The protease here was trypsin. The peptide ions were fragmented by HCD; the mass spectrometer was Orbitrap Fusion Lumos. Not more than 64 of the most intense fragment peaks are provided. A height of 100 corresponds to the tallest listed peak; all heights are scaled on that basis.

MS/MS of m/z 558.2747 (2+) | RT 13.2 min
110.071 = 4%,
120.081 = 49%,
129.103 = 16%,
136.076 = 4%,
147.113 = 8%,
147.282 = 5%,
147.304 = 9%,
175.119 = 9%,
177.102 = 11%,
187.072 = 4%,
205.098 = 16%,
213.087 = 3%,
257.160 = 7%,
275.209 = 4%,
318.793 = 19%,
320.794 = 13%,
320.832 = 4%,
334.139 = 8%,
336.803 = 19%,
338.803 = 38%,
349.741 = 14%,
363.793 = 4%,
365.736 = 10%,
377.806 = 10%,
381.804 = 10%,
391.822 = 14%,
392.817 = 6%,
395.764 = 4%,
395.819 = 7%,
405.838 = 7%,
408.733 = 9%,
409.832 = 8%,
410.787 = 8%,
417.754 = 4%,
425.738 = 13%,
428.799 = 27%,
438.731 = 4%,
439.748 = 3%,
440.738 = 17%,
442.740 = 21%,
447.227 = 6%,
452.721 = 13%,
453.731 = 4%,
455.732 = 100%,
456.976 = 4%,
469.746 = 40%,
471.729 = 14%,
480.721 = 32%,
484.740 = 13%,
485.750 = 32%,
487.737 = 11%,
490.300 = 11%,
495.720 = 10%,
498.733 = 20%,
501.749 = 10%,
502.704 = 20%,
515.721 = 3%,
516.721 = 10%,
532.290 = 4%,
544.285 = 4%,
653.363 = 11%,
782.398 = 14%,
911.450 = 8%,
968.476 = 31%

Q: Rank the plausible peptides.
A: FGEEYSQKK
Estimated probability: 0.99

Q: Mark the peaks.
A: {"immonium F": 120.081, "y1-H2O+": 129.103, "immonium Y": 136.076, "y1+": 147.113, "a2+": 177.102, "b2+": 205.098, "y2+": 275.209, "b3+": 334.139, "y7-H2O++": 447.227, "y8++": 484.740, "y4+": 490.300, "y5+": 653.363, "y7+": 911.450, "y8+": 968.476}